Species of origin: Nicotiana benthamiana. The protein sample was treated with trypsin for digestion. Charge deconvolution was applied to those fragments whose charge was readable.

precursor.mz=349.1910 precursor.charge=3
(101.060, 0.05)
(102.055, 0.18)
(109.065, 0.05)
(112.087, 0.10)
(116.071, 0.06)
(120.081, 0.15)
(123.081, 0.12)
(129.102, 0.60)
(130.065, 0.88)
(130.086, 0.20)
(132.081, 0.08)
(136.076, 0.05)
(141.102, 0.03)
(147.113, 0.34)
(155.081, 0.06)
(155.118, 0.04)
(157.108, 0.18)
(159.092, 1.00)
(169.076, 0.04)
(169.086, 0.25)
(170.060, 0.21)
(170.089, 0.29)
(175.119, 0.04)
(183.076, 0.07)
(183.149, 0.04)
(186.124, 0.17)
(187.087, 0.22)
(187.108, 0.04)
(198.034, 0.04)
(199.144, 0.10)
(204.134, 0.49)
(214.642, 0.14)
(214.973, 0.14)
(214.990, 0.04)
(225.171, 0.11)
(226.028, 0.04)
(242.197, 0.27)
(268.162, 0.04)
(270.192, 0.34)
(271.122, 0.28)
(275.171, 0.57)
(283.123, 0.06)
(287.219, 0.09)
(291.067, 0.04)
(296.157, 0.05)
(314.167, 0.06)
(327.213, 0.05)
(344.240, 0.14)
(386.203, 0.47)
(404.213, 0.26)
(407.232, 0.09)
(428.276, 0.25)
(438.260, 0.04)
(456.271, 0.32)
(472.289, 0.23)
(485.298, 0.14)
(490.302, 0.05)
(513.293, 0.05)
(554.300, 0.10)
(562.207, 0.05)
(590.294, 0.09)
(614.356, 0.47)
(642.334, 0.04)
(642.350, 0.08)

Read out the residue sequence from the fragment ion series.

Precursor m/z 349.1910 at 3+ works out to 1044.551 Da neutral mass.

y series, C-terminal residue first, counted from water plus a proton (19.018):
y1 147.113: +128.095 = K
y2 204.134: +57.021 = G
y3 275.171: +71.037 = A
y4 404.213: +129.042 = E
y5 590.294: +186.081 = W
Last y ion to MH+: 455.26 = a stretch of undetermined residues

The b series goes from the N-terminus, and its starting value is a proton (1.007):
b2 270.192: +269.185 = possibly L/I + R
b3 456.271: +186.079 = W
b4 642.350: +186.079 = W

The steps fix [gap 269.185]WWEAGK, where a mass stands for residues that they leave open.

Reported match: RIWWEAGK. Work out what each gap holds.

The gap of 269.185 is RI, calculated 269.185.
The peptide's calculated mass is 1044.550 Da.

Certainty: very strong
Peak assignments: W immonium 159.092, y1-H2O 129.102, y3 275.171, y2 204.134, a4 614.356, b5++ 386.203, y1 147.113, b2 270.192, b3 456.271, a2 242.197, y4 404.213, a3 428.276, y1-NH3 130.086, E immonium 102.055, y2-H2O 186.124, R-NH3 immonium 112.087, y5 590.294, b4 642.350, y2-NH3 187.108, b3-H2O 438.260